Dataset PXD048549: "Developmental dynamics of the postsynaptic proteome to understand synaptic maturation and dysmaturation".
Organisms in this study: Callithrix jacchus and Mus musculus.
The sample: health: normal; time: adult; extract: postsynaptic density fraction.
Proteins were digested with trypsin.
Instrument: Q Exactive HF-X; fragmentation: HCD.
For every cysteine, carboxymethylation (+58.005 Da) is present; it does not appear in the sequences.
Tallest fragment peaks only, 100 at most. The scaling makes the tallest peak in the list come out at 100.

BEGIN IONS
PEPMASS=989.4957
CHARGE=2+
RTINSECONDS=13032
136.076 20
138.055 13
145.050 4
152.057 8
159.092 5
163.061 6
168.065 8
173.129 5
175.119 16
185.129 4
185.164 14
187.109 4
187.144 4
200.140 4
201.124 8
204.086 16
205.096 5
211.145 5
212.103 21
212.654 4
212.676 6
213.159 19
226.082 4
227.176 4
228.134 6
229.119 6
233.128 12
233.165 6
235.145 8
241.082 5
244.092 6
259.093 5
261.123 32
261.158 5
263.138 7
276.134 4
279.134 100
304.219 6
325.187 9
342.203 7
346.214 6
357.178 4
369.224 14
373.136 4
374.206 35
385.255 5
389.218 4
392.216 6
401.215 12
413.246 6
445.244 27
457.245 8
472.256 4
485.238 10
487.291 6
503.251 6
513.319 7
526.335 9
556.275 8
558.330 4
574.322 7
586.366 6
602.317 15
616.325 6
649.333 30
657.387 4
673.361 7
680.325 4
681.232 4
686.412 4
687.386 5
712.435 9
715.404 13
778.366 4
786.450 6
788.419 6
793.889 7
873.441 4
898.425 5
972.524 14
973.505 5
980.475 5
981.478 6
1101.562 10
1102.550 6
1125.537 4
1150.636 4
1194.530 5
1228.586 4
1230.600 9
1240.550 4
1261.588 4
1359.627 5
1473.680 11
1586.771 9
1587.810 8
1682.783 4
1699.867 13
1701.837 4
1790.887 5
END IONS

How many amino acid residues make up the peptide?
Length: 17 residues.

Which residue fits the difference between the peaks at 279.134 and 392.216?
Measured gap 113.082 versus residue mass 113.084: a match to leucine or isoleucine (L/I).

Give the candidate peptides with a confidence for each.
KGQVLSVCVEEENIIPY
Assignment confidence: firm
Not ruled out: none close

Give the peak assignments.
136.076 → imm. Y
261.123 → y2-H2O
279.134 → y2
357.178 → int. ENI
373.136 → int. EEN
374.206 → y3-H2O
385.255 → a4
392.216 → y3
413.246 → b4
487.291 → y4-H2O
526.335 → b5
602.317 → y5-NH3
680.325 → b12++
712.435 → b7
793.889 → b14++
873.441 → b8
972.524 → b9
980.475 → precursor-H2O++
1101.562 → b10
1230.600 → b11
1359.627 → b12
1473.680 → b13
1586.771 → b14
1699.867 → b15

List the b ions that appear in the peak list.
b4, b5, b7, b8, b9, b10, b11, b12, b13, b14 and b15.